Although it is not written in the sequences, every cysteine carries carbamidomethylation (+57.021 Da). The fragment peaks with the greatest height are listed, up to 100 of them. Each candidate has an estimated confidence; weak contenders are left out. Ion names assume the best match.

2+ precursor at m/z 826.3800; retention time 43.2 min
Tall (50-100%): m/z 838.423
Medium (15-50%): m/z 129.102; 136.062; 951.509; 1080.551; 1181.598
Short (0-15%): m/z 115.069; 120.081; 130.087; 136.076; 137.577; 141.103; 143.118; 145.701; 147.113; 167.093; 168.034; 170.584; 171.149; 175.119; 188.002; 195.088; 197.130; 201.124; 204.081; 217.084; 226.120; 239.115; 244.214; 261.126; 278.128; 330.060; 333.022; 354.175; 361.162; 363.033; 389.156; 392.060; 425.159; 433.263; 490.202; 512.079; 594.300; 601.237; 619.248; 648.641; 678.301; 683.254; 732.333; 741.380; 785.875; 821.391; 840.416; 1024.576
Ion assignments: 175.119: y1 +R | 594.300: y4 +YQQ | 838.423: y6 +PF | 951.509: y7 +L | 1080.551: y8 +E | 1181.598: y9 +T | 821.391: y6-17 | 683.254: b6-18 | 167.093: int(GH-28) | 195.088: int(GH) | 239.115: int(HT) | 120.081: imm(F) | 136.076: imm(Y)
Best candidate: EM[+15.9949]GHTELPFYQQR (99%)
PTMs: oxidation on M2; Chemical formula: C72H106N20O23S; Share of listed intensity explained: 55%; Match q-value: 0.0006; Precursor neutral mass: 1650.745 Da; Order not fixed by the main ion series: E1-H4, P8-F9, Y10-Q12

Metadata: The sample: organism: Bacillus sp. Digest: trypsin.